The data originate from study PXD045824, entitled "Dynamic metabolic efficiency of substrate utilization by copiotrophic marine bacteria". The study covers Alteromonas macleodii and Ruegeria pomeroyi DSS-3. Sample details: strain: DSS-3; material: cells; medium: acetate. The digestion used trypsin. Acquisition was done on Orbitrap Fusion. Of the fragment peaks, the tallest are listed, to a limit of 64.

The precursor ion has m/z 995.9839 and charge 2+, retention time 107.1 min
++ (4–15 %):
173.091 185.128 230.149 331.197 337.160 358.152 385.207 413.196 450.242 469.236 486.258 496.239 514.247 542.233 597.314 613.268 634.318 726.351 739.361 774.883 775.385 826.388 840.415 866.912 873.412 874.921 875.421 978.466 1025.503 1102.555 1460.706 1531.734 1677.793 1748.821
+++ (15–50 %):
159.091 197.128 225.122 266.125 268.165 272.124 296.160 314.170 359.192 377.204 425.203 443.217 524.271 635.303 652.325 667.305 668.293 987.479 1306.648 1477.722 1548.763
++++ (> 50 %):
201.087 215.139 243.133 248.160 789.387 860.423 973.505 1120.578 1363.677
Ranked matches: {"ELAEANGWFLAHQFETK": "almost certain"}
PTMs: none; Molecular formula: C92H131N23O27; Calculated monoisotopic mass: 1989.9585 Da; Mass error: -2.6 ppm; Intensity explained: 89%; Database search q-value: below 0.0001; Protein's organism: Ruegeria pomeroyi; Order taken from the database: E1-L2, T16-K17
Fragment annotation: y2 (248.160), y3 (377.204), y4 (524.271), y5 (652.325), y6 (789.387), y7 (860.423), y8 (973.505), y9 (1120.578), y10 (1306.648), y11 (1363.677), y12 (1477.722), y12^2 (739.361), y13 (1548.763), y13^2 (774.883), y14 (1677.793), y15 (1748.821), y15^2 (874.921), b2 (243.133), b3 (314.170), b4 (443.217), b5 (514.247), y2-H2O (230.149), y3-H2O (359.192), y5-H2O (634.318), y5-NH3 (635.303), y9-H2O (1102.555), y12-NH3 (1460.706), y13-NH3 (1531.734), b2-H2O (225.122), b3-H2O (296.160), b4-H2O (425.203), b5-H2O (496.239), b7-H2O (667.305), b7-NH3 (668.293), a2 (215.139), p-NH3^2 (987.479), internal AE-CO (173.091), internal LA (185.128), internal AE (201.087), internal HQ (266.125), internal AEA (272.124), internal AHQ (337.160), internal NGW (358.152), internal LAEA (385.207), internal LAHQ (450.242), internal HQFE (542.233), imm(W) (159.091), y13^2 iso1 (775.385), y15^2 iso1 (875.421)